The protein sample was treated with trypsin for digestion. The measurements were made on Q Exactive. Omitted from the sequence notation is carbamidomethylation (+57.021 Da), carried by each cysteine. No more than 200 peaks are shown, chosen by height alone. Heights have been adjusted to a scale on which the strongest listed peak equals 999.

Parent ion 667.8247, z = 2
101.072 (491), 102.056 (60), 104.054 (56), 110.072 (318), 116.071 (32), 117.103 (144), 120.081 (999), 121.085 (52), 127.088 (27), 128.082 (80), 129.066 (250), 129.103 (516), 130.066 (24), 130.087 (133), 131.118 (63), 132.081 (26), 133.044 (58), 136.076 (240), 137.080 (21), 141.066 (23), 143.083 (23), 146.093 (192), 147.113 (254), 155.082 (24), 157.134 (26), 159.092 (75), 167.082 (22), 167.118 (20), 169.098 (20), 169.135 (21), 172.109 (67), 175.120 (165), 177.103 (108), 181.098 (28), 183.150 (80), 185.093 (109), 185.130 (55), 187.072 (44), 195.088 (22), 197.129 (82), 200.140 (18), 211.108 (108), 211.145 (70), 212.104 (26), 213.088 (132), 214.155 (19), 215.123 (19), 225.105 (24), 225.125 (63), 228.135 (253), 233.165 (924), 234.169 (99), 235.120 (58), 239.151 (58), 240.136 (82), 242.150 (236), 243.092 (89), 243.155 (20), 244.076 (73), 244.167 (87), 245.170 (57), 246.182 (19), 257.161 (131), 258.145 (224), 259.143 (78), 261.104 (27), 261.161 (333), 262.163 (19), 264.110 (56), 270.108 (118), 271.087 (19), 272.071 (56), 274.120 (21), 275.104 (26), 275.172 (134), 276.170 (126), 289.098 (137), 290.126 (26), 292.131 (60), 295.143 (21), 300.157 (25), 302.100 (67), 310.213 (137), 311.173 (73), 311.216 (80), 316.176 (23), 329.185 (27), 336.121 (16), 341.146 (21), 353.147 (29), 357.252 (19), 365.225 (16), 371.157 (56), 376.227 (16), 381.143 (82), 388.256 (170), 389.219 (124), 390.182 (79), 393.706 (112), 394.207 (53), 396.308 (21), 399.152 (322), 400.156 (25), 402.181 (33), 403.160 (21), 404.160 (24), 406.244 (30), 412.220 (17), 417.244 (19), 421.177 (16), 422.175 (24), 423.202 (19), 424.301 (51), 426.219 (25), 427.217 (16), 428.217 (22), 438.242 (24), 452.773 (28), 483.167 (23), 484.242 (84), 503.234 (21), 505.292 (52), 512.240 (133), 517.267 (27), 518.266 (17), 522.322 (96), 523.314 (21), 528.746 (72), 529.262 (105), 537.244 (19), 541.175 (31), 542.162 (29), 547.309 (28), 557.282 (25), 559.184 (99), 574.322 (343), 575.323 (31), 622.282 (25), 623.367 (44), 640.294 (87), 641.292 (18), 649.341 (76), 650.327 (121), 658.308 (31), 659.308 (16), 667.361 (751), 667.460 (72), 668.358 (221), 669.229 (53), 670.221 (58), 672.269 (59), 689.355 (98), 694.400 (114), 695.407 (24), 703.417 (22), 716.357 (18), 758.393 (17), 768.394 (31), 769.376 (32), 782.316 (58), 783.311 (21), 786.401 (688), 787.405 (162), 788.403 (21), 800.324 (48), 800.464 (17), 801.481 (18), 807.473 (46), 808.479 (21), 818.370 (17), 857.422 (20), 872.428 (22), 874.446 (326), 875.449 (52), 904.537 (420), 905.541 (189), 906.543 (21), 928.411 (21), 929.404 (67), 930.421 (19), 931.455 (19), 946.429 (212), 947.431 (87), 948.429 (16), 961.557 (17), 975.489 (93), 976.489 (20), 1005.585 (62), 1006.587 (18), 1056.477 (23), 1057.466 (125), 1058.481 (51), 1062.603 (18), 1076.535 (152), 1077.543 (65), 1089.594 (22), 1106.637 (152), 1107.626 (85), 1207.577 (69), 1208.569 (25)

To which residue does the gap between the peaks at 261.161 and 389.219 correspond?
It works out to 128.058, which fits glutamine (Q) (residue mass 128.059).

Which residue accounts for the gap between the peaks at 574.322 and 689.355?
The match is aspartate (D): gap 115.033, residue mass 115.027.

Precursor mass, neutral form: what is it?
Subtract 1.00728 from the m/z and multiply the result by 2: 1333.635 Da.

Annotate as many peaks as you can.
y1 +K: 147.113
y2 +Q: 275.172
y3 +L: 388.256
y5 +GE: 574.322
y6 +D: 689.355
y7 +P: 786.401
y7(2+): 393.706
y8 +C: 946.429
b2 +FL: 261.161
b3 +Q: 389.219
y1-H2O: 129.103
y1-NH3: 130.087
y2-H2O: 257.161
y2-NH3: 258.145
y7-H2O: 768.394
y7-NH3: 769.376
y8-NH3: 929.404
y9-H2O: 1056.477
y9-NH3: 1057.466
y9-H2O(2+): 528.746
a2: 233.165
int. PDG: 270.108
int. GEL: 300.157
int. DGE: 302.100
int. PDGE: 399.152
int. LQC: 402.181
int. GELQ: 428.217
int. PDGEL: 512.240
int. PDGELQ: 640.294
immonium Q: 101.072
immonium E: 102.056
immonium F: 120.081
immonium C(cam): 133.044
immonium F 13C: 121.085
a2 13C: 234.169
b2 13C: 262.163
y7(2+) 13C: 394.207
int. PDGE 13C: 400.156
y5 13C: 575.323
int. PDGELQ 13C: 641.292
y7 13C: 787.405
y7 13C2: 788.403
y8 13C: 947.431
y8 13C2: 948.429

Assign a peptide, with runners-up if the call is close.
#1 FLQCPDGELQK	confident, 99%

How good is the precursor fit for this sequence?
Referenced to the computed m/z of 667.8241, the error is +0.9 ppm.

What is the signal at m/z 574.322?
The peak at m/z 574.322 is y5: the last 5 residues (GELQK), charge 1+.

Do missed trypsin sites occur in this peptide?
No site was missed.